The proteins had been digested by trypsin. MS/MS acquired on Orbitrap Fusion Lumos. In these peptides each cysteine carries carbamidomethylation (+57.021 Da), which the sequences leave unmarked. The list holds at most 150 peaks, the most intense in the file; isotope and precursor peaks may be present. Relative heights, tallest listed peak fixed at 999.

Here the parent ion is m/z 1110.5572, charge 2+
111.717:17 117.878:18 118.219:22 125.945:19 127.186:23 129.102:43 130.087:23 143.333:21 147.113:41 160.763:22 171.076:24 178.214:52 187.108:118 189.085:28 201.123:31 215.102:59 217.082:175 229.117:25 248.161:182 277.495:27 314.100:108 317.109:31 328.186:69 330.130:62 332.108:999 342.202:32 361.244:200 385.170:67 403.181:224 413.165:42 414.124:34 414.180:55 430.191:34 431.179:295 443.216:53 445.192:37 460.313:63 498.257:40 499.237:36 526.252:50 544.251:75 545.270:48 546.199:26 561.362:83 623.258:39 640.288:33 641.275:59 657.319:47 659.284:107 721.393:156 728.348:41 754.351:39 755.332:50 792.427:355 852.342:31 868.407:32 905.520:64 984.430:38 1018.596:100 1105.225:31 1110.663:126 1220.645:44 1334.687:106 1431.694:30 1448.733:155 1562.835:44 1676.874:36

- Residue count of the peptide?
  Residue count: 20.

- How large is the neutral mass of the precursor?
  2219.100 Da [(m/z − 1.00728) × 2].

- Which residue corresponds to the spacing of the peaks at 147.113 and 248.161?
  The gap comes to 101.048. The residue that fits is threonine (T), residue mass 101.048.

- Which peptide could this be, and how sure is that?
  1) TDDVLDLNNSDLIACTVITK, 0.99

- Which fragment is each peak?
  y1-H2O	129.102
y1-NH3	130.087
y1	147.113
internal-DV-CO	187.108
a2	189.085
internal-TV	201.123
internal-DV	215.102
b2	217.082
internal-LD	229.117
y2	248.161
b3-H2O	314.100
internal-NSD	317.109
internal-DVL	328.186
internal-DDV	330.130
b3	332.108
internal-LDL	342.202
y3	361.244
a4	403.181
b4-H2O	413.165
internal-NSDL	430.191
b4	431.179
internal-DDVL	443.216
y4	460.313
b5-H2O	526.252
b5	544.251
y5	561.362
b6-H2O	641.275
b6	659.284
y6	721.393
b7-H2O	754.351
y7	792.427
b8-H2O	868.407
y8	905.520
y9	1018.596
y11	1220.645
y12	1334.687
y13-NH3	1431.694
y13	1448.733
y15	1676.874